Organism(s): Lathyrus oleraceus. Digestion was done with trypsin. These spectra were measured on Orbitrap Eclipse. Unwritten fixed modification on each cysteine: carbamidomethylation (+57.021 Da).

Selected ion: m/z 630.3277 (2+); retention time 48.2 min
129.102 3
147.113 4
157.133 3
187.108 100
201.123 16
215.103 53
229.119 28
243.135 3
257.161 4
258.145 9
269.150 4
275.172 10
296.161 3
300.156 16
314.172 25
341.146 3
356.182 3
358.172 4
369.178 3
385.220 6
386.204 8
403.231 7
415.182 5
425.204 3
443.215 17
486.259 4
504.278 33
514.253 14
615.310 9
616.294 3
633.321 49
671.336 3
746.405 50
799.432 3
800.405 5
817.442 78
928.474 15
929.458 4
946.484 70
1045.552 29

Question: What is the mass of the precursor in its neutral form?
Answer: 1258.641 Da, where the mass equals 2 times (m/z − 1.00728).

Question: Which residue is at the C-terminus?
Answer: Lysine, written K.

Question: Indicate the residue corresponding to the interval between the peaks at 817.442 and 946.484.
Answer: The gap amounts to 129.042; the matching residue is glutamate (E) at residue mass 129.043.

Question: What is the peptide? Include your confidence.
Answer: DVVEAIETQQK
Est. probability: 99%

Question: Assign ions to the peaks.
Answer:
- 129.10: y1-18
- 147.11: y1
- 187.11: a2
- 201.12: int. VE-28
- 215.10: b2
- 229.12: int. VE
- 243.14: int. IE
- 257.16: y2-18
- 258.15: y2-17
- 275.17: y2
- 296.16: b3-18
- 300.16: int. VEA
- 314.17: b3
- 358.17: int. TQQ
- 385.22: y3-18
- 386.20: y3-17
- 403.23: y3
- 425.20: b4-18
- 443.22: b4
- 486.26: a5
- 504.28: y4
- 514.25: b5
- 615.31: y5-18
- 616.29: y5-17
- 633.32: y5
- 746.41: y6
- 799.43: y7-18
- 817.44: y7
- 928.47: y8-18
- 929.46: y8-17
- 946.48: y8
- 1045.55: y9

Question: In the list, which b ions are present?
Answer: b2, b3, b4 and b5.

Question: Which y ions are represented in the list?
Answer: y1, y2, y3, y4, y5, y6, y7, y8 and y9.